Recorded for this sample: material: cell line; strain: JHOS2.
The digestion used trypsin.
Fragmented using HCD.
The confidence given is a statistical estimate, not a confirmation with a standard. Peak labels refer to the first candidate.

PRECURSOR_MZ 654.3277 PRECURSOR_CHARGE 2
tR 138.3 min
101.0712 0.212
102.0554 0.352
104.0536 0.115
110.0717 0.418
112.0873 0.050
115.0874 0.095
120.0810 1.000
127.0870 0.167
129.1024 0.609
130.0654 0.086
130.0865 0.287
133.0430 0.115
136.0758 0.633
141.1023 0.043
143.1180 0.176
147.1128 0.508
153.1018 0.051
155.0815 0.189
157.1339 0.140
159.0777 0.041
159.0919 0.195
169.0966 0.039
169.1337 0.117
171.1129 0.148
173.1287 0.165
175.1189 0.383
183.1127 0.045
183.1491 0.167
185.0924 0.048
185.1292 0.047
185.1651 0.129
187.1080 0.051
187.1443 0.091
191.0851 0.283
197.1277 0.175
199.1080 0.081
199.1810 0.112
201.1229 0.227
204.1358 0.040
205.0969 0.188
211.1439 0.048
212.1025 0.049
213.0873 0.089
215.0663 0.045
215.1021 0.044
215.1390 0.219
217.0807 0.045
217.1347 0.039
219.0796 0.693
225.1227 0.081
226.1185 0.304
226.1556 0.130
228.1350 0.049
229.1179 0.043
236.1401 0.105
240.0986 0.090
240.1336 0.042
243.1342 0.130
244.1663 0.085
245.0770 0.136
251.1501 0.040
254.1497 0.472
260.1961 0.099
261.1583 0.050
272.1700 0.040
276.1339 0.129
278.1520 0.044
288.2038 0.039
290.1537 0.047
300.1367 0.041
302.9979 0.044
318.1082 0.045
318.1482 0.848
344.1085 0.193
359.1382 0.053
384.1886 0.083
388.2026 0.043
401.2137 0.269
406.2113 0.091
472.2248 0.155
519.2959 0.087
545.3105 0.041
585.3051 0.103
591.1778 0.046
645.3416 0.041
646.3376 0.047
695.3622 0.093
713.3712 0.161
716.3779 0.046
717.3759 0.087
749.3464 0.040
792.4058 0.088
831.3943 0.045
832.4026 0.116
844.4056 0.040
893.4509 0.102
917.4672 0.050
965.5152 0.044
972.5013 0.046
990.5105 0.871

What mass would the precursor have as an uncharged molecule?
It comes to 1306.641 Da, via (m/z − 1.00728) × 2.

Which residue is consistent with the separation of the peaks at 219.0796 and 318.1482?
A residue mass of 99.0684, that of valine (V), matches the observed gap of 99.0686.

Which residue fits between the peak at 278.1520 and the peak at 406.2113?
The gap equals 128.0593 and corresponds to glutamine (Q), which has a residue mass of 128.0586.

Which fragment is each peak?
- Q immonium, 101.0712
- M immonium, 104.0536
- y_1-H2O, 129.1024
- y_1-NH3, 130.0865
- C(cam) immonium, 133.0430
- y_1, 147.1128
- b_2-CH4SO, 155.0815
- a_2, 191.0851
- b_2, 219.0796
- b_3-CH4SO, 254.1497
- y_2, 278.1520
- a_3, 290.1537
- b_3-H2O, 300.1367
- b_3, 318.1482
- int. PTC(+57.02), 359.1382
- y_3-H2O, 388.2026
- y_3, 406.2113
- int. PTC(+57.02)L, 472.2248
- y_4, 519.2959
- int. PTC(+57.02)LL, 585.3051
- y_6, 792.4058
- y_7, 893.4509
- y_8-H2O, 972.5013
- y_8, 990.5105

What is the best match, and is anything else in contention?
  M(+15.99)AVPTC(+57.02)LLQMK - secure, 99%

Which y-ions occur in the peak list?
y1, y2, y3, y4, y6, y7 and y8.

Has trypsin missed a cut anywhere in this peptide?
No, none.